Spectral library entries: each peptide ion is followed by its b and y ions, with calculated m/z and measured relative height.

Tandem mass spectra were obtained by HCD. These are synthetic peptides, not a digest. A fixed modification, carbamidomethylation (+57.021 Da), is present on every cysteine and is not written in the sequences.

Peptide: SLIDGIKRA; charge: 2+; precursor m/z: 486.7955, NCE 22
201.123	50	b(2)+
246.156	6	y(2)+
272.682	2	y(5)++
314.207	14	b(3)+
330.195	13	y(6)++
374.251	10	y(3)+
386.737	100	y(7)++
429.234	18	b(4)+
442.272	15	b(8)++
443.279	10	y(8)++
486.256	11	b(5)+
544.357	42	y(5)+
599.340	3	b(6)+
659.383	58	y(6)+
772.468	41	y(7)+

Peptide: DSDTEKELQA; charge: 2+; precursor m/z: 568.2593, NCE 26
203.066	44	b(2)+
218.114	31	y(2)+
318.093	19	b(3)+
331.198	4	y(3)+
359.193	2	y(6)++
403.164	7	b(7)++
409.716	1	y(7)++
419.141	21	b(4)+
459.706	22	b(8)++
467.230	1	y(8)++
510.746	1	y(9)++
523.735	23	b(9)++
548.183	13	b(5)+
588.335	18	y(5)+
676.278	6	b(6)+
717.378	22	y(6)+
805.321	68	b(7)+
818.425	27	y(7)+
918.405	100	b(8)+
933.452	31	y(8)+
1020.484	1	y(9)+
1046.464	7	b(9)+

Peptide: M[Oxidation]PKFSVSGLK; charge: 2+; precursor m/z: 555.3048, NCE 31
147.113	43	y(1)+
245.095	10	b(2)+
260.197	9	y(2)+
317.218	10	y(3)+
369.213	4	y(7)++
373.190	7	b(3)+
404.250	19	y(4)+
425.710	3	b(8)++
433.261	38	y(8)++
481.787	32	y(9)++
503.319	6	y(5)+
520.259	6	b(4)+
590.351	33	y(6)+
607.291	2	b(5)+
706.359	5	b(6)+
737.419	100	y(7)+
793.391	2	b(7)+
850.413	18	b(8)+
865.514	39	y(8)+
962.567	18	y(9)+

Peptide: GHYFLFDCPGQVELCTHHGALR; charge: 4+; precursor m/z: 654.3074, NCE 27
175.119	4	y(1)+
195.088	8	b(2)+
277.164	2	y(5)++
288.203	1	y(2)+
345.693	1	y(6)++
358.151	9	b(3)+
359.240	1	y(3)+
383.190	2	b(6)++
396.217	1	y(7)++
416.262	7	y(4)+
431.556	2	y(11)+++
440.703	11	b(7)++
474.242	2	y(12)+++
476.233	5	y(8)++
493.249	1	y(13)+++
505.219	10	b(4)+
520.718	5	b(8)++
525.600	88	y(14)+++
532.775	13	y(9)++
553.320	8	y(5)+
578.944	16	y(15)+++
597.296	35	y(10)++
618.303	29	b(5)+
646.830	58	y(11)++
661.785	3	b(11)++
690.379	4	y(6)+
710.859	17	y(12)++
739.370	38	y(13)++
765.372	18	b(6)+
787.896	100	y(14)++
791.427	4	y(7)+
867.912	5	y(15)++
880.399	25	b(7)+
925.425	4	y(16)++
951.458	4	y(8)+
998.959	1	y(17)++
1040.429	26	b(8)+
1064.542	3	y(9)+
1193.584	2	y(10)+
1322.562	1	b(11)+